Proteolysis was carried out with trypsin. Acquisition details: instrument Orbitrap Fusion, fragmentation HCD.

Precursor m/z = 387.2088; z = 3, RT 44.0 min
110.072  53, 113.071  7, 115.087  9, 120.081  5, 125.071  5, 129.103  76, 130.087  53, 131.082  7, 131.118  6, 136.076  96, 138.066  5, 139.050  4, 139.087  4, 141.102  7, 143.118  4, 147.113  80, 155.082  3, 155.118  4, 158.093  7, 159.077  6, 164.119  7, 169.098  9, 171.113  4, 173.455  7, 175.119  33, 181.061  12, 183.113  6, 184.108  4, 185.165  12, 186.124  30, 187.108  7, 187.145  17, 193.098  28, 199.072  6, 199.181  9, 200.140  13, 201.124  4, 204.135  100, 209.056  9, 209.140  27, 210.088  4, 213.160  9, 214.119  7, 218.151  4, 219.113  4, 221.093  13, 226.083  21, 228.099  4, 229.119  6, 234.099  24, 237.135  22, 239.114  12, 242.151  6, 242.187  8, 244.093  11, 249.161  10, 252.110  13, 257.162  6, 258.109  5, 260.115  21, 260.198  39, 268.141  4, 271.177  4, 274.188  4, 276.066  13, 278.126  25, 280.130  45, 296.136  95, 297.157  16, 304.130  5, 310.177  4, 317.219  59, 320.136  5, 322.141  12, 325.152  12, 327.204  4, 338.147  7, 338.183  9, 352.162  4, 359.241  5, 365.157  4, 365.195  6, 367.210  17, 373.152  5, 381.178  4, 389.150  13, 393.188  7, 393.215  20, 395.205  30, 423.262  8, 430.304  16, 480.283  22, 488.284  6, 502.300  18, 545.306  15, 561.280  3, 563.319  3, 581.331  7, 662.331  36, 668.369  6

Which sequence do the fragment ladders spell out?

The precursor ion at m/z 387.2088 carries charge 3+, so its neutral mass is 1158.605 Da.

The y-ion series, read from the C-terminus, with a start of 19.018 (water plus a proton):
y1 147.113: +128.095 = K
y2 260.198: +113.085 = L/I
y3 423.262: +163.064 = Y
y4 480.283: +57.021 = G
y5 581.331: +101.048 = T
y6 668.369: +87.038 = S
Interval from the last y ion to the full peptide (MH+): 491.24 = an unread stretch

Here is the b series, read from the N-terminus and starting from a proton (1.007):
b2 159.077: +158.070 = a gap consistent with A + S, or G + T
b3 296.136: +137.059 = H
b4 395.205: +99.069 = V

Across the two ladders, b 395.205 to the complement of y 668.369: 97.05 = P

So far the sequence reads {158.070}HVPSTGYLK, with masses in place of the unread parts. L stands for leucine or isoleucine, which have the same mass.

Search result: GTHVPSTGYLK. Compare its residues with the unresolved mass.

GT accounts for the 158.070 gap (calc. 158.069).
Total: 1158.603 Da calculated, 1158.605 Da from the precursor.

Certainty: 0.99
Fragment annotation: y1 = 147.113; y2 = 260.198; y3 = 423.262; y4 = 480.283; y5 = 581.331; y6 = 668.369; b2 = 159.077; b3 = 296.136; b4 = 395.205; y1-H2O = 129.103; y1-NH3 = 130.087; y2-H2O = 242.187; y5-H2O = 563.319; b3-H2O = 278.126; b6-H2O = 561.280; b7-H2O = 662.331; a2 = 131.082; a3 = 268.141; a4 = 367.210; TGY-H2O internal = 304.130; TGY internal = 322.141; THV internal = 338.183; imm H = 110.072; imm Y = 136.076